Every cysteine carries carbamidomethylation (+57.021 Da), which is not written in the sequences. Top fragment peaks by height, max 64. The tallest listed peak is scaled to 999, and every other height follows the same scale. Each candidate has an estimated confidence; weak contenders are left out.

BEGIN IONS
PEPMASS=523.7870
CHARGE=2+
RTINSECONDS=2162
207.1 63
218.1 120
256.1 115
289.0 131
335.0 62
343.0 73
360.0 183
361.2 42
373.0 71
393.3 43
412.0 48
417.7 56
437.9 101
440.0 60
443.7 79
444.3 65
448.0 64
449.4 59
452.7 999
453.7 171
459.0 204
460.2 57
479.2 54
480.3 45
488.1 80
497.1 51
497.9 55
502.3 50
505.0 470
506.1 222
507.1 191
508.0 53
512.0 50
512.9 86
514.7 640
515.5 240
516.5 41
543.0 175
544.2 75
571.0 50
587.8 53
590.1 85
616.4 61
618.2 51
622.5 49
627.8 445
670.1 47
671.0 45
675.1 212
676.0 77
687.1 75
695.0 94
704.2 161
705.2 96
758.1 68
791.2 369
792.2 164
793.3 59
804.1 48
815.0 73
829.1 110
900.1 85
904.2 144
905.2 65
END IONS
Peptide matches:
- AALSNMVAAAK 99%
PTMs: none | Chemical formula: C44H79N13O14S | Precursor error: +0.4 ppm | Intensity explained: 48% | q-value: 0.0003 | Neutral mass: 1045.559 Da
Matched peaks: y2 = 218.1, y3 = 289.0, y4 = 360.0, y5 = 459.0, y6 = 590.1, y7 = 704.2, y8 = 791.2, y9 = 904.2, y9++ = 452.7, b3 = 256.1, b8 = 758.1, b9 = 829.1, b10 = 900.1, b5-NH3 = 440.0, b6-NH3 = 571.0, b7-NH3 = 670.1, p-H2O++ = 514.7, y5 13C = 460.2, y7 13C = 705.2, y8 13C = 792.2, y9 13C = 905.2

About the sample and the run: Peptides were generated by digestion with trypsin. Tandem mass spectra were obtained by CID. Fragments were measured at unit resolution, so match them within 0.5 m/z.